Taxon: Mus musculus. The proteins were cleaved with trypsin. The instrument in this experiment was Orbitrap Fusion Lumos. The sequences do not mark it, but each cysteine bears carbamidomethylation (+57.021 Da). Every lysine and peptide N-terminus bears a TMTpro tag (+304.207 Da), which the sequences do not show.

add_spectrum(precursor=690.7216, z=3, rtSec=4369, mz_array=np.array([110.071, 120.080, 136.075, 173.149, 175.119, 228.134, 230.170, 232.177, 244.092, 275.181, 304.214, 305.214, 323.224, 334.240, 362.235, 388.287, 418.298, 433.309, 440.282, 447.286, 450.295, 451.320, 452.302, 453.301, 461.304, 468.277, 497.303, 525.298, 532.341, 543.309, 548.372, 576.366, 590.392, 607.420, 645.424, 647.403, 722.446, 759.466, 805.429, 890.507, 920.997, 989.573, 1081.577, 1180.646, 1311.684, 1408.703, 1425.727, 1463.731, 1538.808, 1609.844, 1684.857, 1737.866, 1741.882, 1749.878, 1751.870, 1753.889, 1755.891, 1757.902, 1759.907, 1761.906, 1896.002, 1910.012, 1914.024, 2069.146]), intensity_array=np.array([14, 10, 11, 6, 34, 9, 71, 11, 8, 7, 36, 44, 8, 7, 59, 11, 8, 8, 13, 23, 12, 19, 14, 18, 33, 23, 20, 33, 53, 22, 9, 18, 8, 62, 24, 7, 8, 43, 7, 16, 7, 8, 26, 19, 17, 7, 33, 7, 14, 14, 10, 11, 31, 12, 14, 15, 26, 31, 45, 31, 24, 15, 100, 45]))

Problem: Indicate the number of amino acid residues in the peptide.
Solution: 13 residues long.

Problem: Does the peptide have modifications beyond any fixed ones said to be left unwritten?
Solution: Modifications to report: none.

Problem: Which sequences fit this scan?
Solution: GVAINMVTEEDKR (prob. 99%)

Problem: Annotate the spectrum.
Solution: [(175.119, "y1+"), (228.134, "IN internal"), (304.214, "y2++"), (305.214, "tag ion"), (334.240, "a1+"), (362.235, "b1+"), (433.309, "a2+"), (461.304, "b2+"), (532.341, "b3+"), (590.392, "y2-NH3+"), (607.420, "y2+"), (645.424, "b4+"), (722.446, "y3+"), (759.466, "b5+"), (805.429, "y11++"), (890.507, "b6+"), (989.573, "b7+"), (1081.577, "y6+"), (1180.646, "y7+"), (1311.684, "y8+"), (1408.703, "y9-NH3+"), (1425.727, "y9+"), (1463.731, "b11+"), (1538.808, "y10+"), (1609.844, "y11+")]

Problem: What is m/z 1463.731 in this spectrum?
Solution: The signal at m/z 1463.731 is annotated b11+: the first 11 residues (GVAINMVTEED), charge 1+.

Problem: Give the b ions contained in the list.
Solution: b1, b2, b3, b4, b5, b6, b7 and b11.

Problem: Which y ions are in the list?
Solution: y1, y2, y3, y6, y7, y8, y9, y10 and y11.

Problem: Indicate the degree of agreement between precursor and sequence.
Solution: Theory gives m/z 690.7218; the error is then -0.3 ppm.